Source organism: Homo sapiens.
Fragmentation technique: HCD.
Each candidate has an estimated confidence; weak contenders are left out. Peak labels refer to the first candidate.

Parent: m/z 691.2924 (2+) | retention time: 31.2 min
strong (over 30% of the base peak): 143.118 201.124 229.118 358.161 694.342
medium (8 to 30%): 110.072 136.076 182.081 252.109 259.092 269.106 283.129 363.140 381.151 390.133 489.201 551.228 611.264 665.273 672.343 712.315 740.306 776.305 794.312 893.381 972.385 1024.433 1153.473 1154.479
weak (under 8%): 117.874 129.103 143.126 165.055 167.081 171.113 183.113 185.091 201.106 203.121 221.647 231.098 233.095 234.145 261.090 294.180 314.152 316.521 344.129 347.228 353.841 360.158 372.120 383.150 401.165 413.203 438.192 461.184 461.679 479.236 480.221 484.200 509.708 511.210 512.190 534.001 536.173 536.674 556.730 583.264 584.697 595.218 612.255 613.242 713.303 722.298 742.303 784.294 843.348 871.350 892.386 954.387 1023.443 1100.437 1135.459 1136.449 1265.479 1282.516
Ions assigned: 182.08: y1 +Y, 283.13: y2 +T, 551.23: y4 +HM, 665.27: y5 +N, 794.31: y6 +Q(deam), 893.38: y7 +V, 1024.43: y8 +M, 1153.47: y9 +E, 1282.52: y10 +E, 229.12: b2 +VE, 358.16: b3 +E, 489.20: b4 +M, 776.31: y6-H2O, 438.19: y7-H2O(2+), 1135.46: y9-H2O, 1136.45: y9-NH3, 1265.48: y10-NH3, 201.12: a2, 231.10: EE-CO internal, 233.10: MT internal, 252.11: NH internal, 259.09: EE internal, 261.09: EM internal, 269.11: HM internal, 360.16: EMV internal, 372.12: EEM-H2O internal, 381.15: Q(deam)NH internal, 383.15: NHM internal, 390.13: EEM internal, 480.22: VQ(deam)NH internal, 484.20: NHMT internal, 512.19: Q(deam)NHM internal, 110.07: imm. H, 136.08: imm. Y, 1154.48: y9 M+1
Proposed peptides:
  VEEMVQ(deam)NHMTY - high, 95%
Calculated mass: 1380.5690 Da
Precursor error: +0.9 ppm
Matched intensity: 64%
Backbone bonds with an ion: 9 of 10
Protein's organism: Homo sapiens
Neutral mass: 1380.570 Da